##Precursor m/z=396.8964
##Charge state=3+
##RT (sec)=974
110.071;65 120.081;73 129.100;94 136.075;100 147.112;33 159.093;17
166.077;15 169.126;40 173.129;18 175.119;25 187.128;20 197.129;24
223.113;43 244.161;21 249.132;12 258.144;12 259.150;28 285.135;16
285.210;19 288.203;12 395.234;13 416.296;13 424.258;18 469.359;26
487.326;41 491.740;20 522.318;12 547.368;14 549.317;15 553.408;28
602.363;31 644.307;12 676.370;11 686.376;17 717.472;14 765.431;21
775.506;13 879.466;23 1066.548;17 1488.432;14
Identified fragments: Imm-Y = 136.075 | y1 = 147.112 | b2 = 197.129 | y3 = 416.296 | b4 = 424.258 | y4 = 487.326 | y5 = 602.363 | y6 = 765.431 | y7 = 879.466
Match: PVLNYDALRK
Conf.: confident, 99%
Calculated mass: 1187.6663 Da
Error: +0.9 ppm
Backbone bonds with an ion: 7 of 9
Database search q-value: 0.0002

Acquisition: The proteins were cleaved with trypsin.